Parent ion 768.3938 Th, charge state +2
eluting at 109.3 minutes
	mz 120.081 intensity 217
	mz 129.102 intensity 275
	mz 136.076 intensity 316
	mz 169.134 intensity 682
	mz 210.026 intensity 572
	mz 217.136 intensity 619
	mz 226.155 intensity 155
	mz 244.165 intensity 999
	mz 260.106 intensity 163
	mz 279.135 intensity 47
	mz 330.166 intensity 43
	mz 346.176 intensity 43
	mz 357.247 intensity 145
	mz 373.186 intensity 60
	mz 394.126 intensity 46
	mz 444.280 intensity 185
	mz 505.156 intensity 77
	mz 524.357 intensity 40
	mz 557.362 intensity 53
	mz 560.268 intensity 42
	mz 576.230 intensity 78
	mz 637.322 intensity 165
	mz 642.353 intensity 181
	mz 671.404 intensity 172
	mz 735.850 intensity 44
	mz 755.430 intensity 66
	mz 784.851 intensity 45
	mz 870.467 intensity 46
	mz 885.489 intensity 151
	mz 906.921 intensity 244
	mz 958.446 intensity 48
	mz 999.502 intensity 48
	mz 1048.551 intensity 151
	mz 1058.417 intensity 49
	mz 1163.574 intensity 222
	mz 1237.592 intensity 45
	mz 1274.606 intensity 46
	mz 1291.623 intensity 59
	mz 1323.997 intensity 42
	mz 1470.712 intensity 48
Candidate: LMQDYDVNISIPK
Probability correct: 0.99
Modifications: none; Calculated mass: 1534.7701 Da; Organism: Caenorhabditis elegans; Observed mass: 1534.773 Da
Assignments:
129.10: y1-H2O
136.08: immonium Y
217.14: a2
226.16: y2-H2O
244.17: y2
260.11: int MQ
357.25: y3
373.19: b3
444.28: y4
557.36: y5
637.32: y11-H2O++
671.40: y6
885.49: y8
1048.55: y9
1163.57: y10
1274.61: b11-H2O
1291.62: y11

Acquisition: The sample was obtained from Caenorhabditis elegans. The sample: material: whole worms; extract: tryptic digest of worm lysate. Protease: trypsin. The mass spectrometer was Q Exactive.